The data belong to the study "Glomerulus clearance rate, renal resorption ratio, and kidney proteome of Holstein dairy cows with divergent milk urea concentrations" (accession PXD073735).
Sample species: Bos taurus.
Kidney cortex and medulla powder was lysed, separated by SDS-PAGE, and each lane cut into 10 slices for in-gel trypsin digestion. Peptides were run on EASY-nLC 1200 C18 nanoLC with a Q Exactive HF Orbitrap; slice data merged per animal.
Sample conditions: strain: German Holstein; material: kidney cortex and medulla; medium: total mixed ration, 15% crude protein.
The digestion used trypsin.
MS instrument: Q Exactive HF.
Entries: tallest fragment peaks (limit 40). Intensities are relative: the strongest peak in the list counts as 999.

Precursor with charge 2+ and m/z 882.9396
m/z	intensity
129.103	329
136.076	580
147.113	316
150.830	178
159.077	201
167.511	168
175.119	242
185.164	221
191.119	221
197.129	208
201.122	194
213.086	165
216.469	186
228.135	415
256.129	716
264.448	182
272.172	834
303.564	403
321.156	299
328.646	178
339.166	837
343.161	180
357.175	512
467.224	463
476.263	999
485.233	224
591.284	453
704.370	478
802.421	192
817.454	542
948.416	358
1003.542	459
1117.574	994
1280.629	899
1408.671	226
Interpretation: [+27.9949]-NLTQYNWLLDGFPR, probability 0.90
Elemental formula: C82H117N21O23
Theoretical neutral mass: 1763.8631 Da
Precursor mass error: +0.9 ppm
Matched intensity: 71%
Cleavages seen: 11 of 13
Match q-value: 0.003
Species: Bos taurus
Precursor neutral mass: 1763.865 Da
Assigned peaks:
175.119,y1 +R
272.172,y2 +P
476.263,y4 +GF
591.284,y5 +D
704.370,y6 +L
817.454,y7 +L
1003.542,y8 +W
1117.574,y9 +N
1280.629,y10 +Y
256.129,b2 +[+27.9949]-NL
357.175,b3 +T
485.233,b4 +Q
948.416,b7 +YNW
339.166,b3-H2O
467.224,b4-H2O
228.135,a2
136.076,imm Y